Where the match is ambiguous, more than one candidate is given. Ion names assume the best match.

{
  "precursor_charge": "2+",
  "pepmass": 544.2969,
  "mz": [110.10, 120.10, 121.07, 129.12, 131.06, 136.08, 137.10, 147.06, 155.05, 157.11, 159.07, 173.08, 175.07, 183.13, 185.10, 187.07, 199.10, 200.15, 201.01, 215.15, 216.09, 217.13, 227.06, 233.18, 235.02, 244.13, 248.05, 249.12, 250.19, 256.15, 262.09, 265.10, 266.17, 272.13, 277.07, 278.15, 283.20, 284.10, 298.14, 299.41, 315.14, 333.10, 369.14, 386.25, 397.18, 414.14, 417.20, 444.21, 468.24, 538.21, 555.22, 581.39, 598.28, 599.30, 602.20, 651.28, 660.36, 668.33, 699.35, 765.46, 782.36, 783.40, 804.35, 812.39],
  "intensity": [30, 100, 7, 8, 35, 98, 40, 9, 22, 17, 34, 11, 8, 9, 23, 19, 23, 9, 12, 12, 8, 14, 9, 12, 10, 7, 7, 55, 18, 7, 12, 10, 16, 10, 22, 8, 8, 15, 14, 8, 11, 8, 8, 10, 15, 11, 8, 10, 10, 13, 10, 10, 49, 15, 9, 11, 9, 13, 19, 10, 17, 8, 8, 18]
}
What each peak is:
mz,ion
120.10,imm. F
131.06,a2
155.05,y1
159.07,b2
284.10,y2
397.18,y3
468.24,y4
581.39,y5
602.20,b6-H2O
651.28,y6-NH3
668.33,y6
782.36,y7
783.40,y7 isotope
804.35,b8
Match: SAFNSIAIEK[Label:13C(6)15N(2)]
Confidence: very strong, 99%
Modifications: a heavy SILAC label on K10 | Formula: C42[13C]6H78N10[15N]2O16 | Precursor mass error: -0.8 ppm | Matched intensity: 28% | Bonds covered: 8 of 9 | Species: Homo sapiens | Neutral mass: 1086.579 Da | Residues the ladder does not order: S1-A2

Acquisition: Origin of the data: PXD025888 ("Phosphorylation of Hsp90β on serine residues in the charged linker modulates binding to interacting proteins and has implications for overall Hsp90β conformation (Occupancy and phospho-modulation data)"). The sample was prepared from Homo sapiens. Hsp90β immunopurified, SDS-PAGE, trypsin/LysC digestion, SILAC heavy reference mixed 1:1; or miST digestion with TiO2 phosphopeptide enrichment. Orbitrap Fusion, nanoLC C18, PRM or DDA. The peptides were measured on Orbitrap Fusion. Fragments were measured at unit resolution, so match them within 0.5 m/z.